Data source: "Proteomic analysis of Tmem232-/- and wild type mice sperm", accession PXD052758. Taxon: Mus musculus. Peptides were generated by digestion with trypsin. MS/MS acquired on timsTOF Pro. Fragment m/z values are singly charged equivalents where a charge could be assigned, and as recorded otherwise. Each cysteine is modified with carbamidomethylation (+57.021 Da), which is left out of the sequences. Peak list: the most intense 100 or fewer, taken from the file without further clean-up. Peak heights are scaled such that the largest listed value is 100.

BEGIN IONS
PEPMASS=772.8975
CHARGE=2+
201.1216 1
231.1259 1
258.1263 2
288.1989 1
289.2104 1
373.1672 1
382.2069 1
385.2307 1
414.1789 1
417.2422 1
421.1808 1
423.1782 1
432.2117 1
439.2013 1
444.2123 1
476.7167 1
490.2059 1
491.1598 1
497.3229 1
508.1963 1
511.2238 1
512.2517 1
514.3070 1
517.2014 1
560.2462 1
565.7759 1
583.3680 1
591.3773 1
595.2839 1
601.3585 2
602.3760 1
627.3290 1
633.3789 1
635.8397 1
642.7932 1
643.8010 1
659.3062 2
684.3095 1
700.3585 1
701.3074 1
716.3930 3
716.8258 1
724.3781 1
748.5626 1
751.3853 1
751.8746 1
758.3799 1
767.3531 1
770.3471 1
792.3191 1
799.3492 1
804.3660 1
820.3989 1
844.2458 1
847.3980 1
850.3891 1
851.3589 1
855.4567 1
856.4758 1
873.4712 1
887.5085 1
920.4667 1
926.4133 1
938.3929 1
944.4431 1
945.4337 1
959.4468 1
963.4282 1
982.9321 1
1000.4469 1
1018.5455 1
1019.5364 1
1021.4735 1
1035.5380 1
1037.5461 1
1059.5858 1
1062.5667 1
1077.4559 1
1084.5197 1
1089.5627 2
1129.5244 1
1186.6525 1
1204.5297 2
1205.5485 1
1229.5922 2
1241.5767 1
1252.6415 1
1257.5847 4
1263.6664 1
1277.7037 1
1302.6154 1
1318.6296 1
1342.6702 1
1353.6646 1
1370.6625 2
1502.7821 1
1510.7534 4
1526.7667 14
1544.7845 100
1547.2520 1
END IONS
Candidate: QFYAYRDALEIR (0.90)
Modifications: none
Monoisotopic mass: 1543.7783 Da
Error: +1.4 ppm
Share of listed intensity explained: 64%
Bonds covered: 7 of 11
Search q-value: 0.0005
From protein: Zona pellucida sperm-binding protein 3 receptor (Zp3r, Q60736)
Order not shown by the fragments: Q1-Y3, Y5-R6, A8-L9
Fragment ions: 1544.7845 precursor, 1257.5847 b10, 716.3930 y6, 1229.5922 a10, 1370.6625 b11, 258.1263 b2-18, 601.3585 y5, 1089.5627 y9-17, 1018.5455 y8-17, 700.3585 y11-17^2+, 944.4431 b7, 855.4567 y7-17, 1252.6415 y10-17, 417.2422 y3, 1342.6702 a11, 926.4133 b7-18, 439.2013 b3, 1035.5380 y8, 1353.6646 b11-17, 288.1989 y2, 421.1808 b3-18